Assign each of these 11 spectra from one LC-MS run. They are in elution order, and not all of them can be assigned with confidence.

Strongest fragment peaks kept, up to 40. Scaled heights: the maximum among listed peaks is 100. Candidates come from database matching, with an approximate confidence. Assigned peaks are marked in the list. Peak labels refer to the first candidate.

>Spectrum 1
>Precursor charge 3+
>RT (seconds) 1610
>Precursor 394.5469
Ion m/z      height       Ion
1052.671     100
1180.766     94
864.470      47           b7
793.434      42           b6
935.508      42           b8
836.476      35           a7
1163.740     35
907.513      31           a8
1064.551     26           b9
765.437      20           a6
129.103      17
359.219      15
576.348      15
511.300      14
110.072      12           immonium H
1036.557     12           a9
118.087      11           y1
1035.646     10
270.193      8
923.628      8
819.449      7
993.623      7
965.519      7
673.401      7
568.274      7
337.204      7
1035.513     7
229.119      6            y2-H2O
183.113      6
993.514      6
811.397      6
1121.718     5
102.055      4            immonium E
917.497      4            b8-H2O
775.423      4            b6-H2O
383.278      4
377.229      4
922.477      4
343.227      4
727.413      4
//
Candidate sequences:
#1 REKELHAAEV | probable, 85%
Chemical formula: C50H84N16O17
Precursor mass error: -1.0 ppm
Explained intensity: 42%
Backbone bonds with an ion: 4 of 9
Observed mass: 1180.619 Da

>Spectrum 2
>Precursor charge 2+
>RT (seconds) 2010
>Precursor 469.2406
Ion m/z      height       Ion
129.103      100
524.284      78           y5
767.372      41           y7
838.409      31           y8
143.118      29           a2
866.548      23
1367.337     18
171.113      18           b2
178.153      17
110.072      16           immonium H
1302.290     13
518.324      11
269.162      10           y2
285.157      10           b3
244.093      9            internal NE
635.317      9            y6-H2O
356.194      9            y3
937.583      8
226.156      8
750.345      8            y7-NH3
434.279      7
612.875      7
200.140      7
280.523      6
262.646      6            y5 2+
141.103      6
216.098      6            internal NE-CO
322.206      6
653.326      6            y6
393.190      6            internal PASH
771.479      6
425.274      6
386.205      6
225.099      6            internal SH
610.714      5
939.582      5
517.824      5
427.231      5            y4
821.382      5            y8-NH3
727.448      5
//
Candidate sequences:
#1 VANEPASHL | confident, 99%
Chemical formula: C40H64N12O14
Precursor mass error: +0.2 ppm
Explained intensity: 53%
Backbone bonds with an ion: 7 of 8
Observed mass: 936.467 Da

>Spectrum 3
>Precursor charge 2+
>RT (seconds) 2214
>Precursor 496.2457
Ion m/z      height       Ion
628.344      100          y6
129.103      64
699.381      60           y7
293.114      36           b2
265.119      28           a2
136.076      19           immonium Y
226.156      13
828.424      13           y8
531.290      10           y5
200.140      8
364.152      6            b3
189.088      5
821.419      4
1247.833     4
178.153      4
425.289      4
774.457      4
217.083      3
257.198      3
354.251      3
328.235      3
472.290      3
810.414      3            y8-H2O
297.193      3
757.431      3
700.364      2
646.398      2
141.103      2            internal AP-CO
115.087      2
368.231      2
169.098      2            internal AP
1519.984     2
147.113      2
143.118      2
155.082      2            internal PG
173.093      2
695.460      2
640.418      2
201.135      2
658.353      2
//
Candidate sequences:
#1 YEAPGVREA | probable, 90%
Chemical formula: C43H66N12O15
Precursor mass error: -0.2 ppm
Explained intensity: 64%
Backbone bonds with an ion: 4 of 8
Observed mass: 990.477 Da

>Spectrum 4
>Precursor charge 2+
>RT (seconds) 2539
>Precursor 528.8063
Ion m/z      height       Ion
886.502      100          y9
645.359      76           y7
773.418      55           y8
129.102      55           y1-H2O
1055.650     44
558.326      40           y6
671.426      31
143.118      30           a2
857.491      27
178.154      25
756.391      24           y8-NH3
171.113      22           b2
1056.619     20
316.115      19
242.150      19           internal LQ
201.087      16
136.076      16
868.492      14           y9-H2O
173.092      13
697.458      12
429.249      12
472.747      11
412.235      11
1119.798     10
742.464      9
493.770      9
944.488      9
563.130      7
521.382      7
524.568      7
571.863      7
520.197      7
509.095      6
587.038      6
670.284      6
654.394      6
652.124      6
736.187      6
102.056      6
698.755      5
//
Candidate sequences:
#1 AVLQSPGLSGK | probable, 90%
Chemical formula: C46H81N13O15
Precursor mass error: +0.5 ppm
Explained intensity: 54%
Backbone bonds with an ion: 4 of 10
Observed mass: 1055.598 Da
Probably mixed in: AEDAPWKKI [z=2] - b2 201.087 | b3 316.115 | b6 670.284 | y5 671.426 | y6 742.464 | y7 857.491

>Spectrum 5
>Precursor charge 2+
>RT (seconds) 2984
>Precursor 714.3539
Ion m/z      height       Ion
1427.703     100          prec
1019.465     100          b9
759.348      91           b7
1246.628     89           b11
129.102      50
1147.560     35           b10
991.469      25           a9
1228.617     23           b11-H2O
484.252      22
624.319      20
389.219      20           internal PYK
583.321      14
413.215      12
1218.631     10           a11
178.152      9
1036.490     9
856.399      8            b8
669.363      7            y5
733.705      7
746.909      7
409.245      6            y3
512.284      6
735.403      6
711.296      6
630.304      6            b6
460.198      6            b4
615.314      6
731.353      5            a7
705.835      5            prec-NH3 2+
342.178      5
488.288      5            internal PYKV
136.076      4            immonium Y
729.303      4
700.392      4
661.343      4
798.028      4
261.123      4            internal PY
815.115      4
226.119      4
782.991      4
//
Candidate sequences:
#1 GRMDVAEPYKVY | confident, 98%
Chemical formula: C64H98N16O19S
Precursor mass error: +1.2 ppm
Explained intensity: 73%
Backbone bonds with an ion: 7 of 11
Observed mass: 1426.693 Da

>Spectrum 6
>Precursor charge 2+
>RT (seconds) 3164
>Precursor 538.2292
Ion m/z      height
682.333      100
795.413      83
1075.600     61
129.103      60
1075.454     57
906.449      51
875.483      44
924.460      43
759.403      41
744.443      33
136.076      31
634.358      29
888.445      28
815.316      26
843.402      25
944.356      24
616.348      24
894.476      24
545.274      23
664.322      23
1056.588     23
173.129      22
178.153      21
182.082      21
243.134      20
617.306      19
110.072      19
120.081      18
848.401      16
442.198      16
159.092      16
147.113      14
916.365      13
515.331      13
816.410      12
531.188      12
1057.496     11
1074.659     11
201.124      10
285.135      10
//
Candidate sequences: no confident match
Observed mass: 1074.444 Da

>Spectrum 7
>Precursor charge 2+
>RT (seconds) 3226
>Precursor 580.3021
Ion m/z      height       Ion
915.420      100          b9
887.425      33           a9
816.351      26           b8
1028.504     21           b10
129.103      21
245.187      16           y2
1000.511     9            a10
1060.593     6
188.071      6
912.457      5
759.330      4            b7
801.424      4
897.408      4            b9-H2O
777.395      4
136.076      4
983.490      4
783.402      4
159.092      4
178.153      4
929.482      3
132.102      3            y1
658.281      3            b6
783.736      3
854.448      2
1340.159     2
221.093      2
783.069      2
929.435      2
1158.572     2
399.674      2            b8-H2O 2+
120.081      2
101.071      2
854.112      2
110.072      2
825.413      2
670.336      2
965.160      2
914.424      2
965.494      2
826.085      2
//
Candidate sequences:
#1 GEDREATGVLL | probable, 95%
Chemical formula: C48H82N14O19
Precursor mass error: +1.4 ppm
Explained intensity: 69%
Backbone bonds with an ion: 5 of 10
Observed mass: 1158.590 Da

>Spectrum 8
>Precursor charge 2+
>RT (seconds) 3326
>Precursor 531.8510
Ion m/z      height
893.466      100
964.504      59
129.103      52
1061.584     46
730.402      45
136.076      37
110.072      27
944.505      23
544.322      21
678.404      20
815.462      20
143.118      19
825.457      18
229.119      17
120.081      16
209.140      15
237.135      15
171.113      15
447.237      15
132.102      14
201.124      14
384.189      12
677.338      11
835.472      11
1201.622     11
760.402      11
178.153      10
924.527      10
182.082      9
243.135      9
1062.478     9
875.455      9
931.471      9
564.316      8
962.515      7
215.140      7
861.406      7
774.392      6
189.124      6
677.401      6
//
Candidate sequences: unassigned
Observed mass: 1061.687 Da
Some peaks fit a peptide that may have been co-isolated: VAYWRQAGL [z=2] - y1 132.102 | b2 171.113 | y2 189.124 | y5 544.322 | y6 730.402 | b7 875.455 | y7 893.466 | y8 964.504

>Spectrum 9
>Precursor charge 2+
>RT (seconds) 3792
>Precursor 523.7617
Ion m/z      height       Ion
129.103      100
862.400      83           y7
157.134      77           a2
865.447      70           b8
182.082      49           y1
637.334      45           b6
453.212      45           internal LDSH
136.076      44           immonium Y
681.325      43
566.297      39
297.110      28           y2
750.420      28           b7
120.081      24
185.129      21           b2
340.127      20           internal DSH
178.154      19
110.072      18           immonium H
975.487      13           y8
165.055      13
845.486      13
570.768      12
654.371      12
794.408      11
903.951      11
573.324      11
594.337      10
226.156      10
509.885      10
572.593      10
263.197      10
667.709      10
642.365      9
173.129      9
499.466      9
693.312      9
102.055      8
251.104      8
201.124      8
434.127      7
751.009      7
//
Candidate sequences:
#1 ALDSHILDY | probable, 90%
Chemical formula: C47H71N11O16
Precursor mass error: +0.8 ppm
Explained intensity: 55%
Backbone bonds with an ion: 5 of 8
Observed mass: 1045.509 Da

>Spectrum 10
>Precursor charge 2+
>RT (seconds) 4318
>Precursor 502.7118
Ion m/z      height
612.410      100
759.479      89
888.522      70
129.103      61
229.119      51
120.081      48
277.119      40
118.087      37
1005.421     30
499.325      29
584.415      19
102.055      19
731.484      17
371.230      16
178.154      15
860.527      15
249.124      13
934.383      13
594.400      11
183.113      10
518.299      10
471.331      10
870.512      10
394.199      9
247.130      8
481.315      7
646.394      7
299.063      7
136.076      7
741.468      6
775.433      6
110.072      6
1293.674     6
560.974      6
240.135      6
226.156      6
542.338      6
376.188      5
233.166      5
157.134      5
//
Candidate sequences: no reliable match
Observed mass: 1003.409 Da

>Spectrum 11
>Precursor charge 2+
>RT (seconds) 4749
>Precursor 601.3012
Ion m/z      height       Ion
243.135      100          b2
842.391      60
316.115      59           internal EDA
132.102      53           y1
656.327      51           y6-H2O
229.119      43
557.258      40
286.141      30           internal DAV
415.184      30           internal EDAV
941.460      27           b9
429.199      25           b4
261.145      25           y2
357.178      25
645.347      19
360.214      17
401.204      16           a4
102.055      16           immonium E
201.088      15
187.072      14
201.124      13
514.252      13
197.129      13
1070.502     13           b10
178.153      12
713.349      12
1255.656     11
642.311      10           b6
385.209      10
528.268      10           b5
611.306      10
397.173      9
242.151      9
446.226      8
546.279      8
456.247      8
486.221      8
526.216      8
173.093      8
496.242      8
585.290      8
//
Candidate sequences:
#1 LEDAVNEGLEI | probable, 95%
Chemical formula: C51H84N12O21
Precursor mass error: +0.4 ppm
Explained intensity: 53%
Backbone bonds with an ion: 6 of 10
Observed mass: 1200.588 Da

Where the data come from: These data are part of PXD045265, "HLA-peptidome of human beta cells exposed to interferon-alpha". The sample was taken from Homo sapiens. Immunopeptidomics of the human ECN90 beta-cell line, resting or exposed to interferon-alpha, to see how the cytokine changes the HLA class I peptide repertoire. Only interferon-alpha-treated runs are present in this subset, with biological replicates split into odd and even HPLC fractions. Experimental condition: strain: ECN90 beta-cell line; material: pancreatic beta cells; treatment: interferon-alpha; fraction: even HPLC fractions pool. Enzyme: none (no digestion step). Which instrument? Q Exactive HF.